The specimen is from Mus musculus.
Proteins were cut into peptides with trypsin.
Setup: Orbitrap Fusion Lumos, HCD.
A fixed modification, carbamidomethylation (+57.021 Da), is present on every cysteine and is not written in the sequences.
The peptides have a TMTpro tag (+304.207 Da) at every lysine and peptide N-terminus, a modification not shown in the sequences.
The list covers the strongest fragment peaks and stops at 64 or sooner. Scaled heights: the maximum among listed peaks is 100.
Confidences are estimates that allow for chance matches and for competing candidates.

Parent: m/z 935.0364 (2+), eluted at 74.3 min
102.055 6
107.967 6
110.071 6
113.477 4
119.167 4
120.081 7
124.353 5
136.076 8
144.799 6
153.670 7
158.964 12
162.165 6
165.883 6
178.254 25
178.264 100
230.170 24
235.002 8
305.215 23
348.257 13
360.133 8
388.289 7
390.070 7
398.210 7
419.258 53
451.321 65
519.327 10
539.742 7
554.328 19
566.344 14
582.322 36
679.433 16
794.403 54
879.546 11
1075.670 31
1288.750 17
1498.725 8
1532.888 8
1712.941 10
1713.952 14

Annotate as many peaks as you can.
  451.321 y1 +K
  566.344 y2 +D
  679.433 y3 +I
  879.546 y5 +SI
  1075.670 y7 +PV
  419.258 b1 +N
  582.322 b2 +Y
  794.403 b4 +PD
  554.328 a2
  136.076 Y immonium
  305.215 tag ion

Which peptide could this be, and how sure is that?
NYPDPVSIIDK
Confidence: firm, 99%

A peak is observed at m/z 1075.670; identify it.
m/z 1075.670, ion y7, the last 7 residues (PVSIIDK), charge 1+.